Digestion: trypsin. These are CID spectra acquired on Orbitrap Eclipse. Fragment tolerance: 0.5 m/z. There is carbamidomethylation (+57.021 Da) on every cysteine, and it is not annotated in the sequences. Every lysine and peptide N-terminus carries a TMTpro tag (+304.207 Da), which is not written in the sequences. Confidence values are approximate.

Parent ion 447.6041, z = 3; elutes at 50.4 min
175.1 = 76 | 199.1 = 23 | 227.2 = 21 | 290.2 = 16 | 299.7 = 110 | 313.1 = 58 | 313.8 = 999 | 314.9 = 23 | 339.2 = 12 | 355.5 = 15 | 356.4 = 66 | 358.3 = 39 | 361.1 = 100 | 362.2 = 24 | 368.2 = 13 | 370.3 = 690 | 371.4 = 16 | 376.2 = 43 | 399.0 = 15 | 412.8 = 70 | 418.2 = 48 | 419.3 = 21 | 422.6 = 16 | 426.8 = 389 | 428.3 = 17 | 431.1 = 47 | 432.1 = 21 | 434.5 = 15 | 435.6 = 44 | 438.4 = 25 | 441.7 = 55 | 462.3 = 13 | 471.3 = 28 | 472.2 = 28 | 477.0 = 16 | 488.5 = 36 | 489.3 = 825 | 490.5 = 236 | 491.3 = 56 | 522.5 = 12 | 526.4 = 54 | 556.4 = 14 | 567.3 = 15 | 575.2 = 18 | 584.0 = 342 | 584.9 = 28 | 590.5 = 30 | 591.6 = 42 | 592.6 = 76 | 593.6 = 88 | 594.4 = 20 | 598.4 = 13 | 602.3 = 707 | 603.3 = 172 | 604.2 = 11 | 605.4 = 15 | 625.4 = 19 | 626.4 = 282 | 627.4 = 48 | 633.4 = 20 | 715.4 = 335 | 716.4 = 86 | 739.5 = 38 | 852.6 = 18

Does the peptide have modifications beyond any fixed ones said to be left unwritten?
No modification to report.

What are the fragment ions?
m/z 175.1: y1+
m/z 361.1: y3+
m/z 602.3: y5+
m/z 715.4: y6+
m/z 358.3: y6++
m/z 626.4: b3+
m/z 313.8: b3++
m/z 739.5: b4+
m/z 370.3: b4++
m/z 526.4: b7++
m/z 584.0: b8++
m/z 426.8: y7++ or b5++
m/z 489.3: b2+ or y4+
m/z 362.2: y3+ isotope
m/z 603.3: y5+ isotope
m/z 627.4: b3+ isotope
m/z 716.4: y6+ isotope

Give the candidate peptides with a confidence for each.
{"LAHLLQADR": 0.99}

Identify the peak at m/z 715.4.
m/z 715.4 is due to y6+, that is, the last 6 residues (LLQADR), charge 1+.